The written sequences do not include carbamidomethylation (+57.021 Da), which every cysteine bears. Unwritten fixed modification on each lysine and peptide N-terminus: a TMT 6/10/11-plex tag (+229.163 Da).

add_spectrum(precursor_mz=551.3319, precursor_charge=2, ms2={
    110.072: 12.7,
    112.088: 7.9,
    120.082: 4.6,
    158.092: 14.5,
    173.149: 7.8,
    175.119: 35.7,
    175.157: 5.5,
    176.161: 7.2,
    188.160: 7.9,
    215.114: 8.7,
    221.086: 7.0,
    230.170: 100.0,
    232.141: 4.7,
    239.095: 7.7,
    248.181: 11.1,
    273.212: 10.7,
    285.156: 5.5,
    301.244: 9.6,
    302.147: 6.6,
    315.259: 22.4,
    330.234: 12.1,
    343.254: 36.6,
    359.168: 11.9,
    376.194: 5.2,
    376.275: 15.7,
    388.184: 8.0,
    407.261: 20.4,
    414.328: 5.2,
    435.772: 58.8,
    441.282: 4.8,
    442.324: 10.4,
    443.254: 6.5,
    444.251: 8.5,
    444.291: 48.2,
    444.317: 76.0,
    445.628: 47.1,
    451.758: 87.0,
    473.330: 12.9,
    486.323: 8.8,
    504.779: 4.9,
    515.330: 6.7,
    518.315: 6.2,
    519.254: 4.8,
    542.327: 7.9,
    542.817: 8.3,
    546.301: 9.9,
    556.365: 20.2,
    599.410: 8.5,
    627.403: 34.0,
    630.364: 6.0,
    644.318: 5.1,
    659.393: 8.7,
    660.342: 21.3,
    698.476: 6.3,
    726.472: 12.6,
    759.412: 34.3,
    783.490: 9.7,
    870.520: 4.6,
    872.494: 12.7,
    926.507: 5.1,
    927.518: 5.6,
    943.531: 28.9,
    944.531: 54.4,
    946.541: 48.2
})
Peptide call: LVNAVGSGR 0.99
Molecular formula: C44[13C]4H85N14[15N]O14
Calculated mass: 1100.6505 Da
Mass error: -1.1 ppm
Intensity explained: 39%
Bonds covered: 8 of 8
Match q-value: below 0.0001
Protein: Secretogranin-2 (Scg2, P10362)
Position in protein: 319-327
Species: Rattus norvegicus
Order not shown by the fragments: none
Annotated peaks: 112.088 imm. R-NH3; 158.092 y1-NH3; 175.119 y1; 215.114 y2-NH3; 230.170 intact tag; 232.141 y2; 285.156 int VNA; 302.147 y3-NH3; 315.259 a1; 343.254 b1; 359.168 y4-NH3; 376.194 y4; 414.328 a2; 442.324 b2; 542.327 parent-H2O^2+; 542.817 parent-NH3^2+; 546.301 y6; 556.365 b3; 599.410 a4; 627.403 b4; 660.342 y7; 698.476 a5; 726.472 b5; 759.412 y8; 783.490 b6; 870.520 b7

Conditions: The sample analysed here came from Rattus norvegicus. Sample conditions: strain: INS-1E; material: cell lysate; medium: Krebs-Ringer bicarbonate HEPES buffer; multiplexed conditions: high glucose 16.7 mM and low glucose 2.5 mM at 5, 30 and 60 min. The proteins were cleaved with trypsin. The spectra were recorded on LTQ Orbitrap Elite.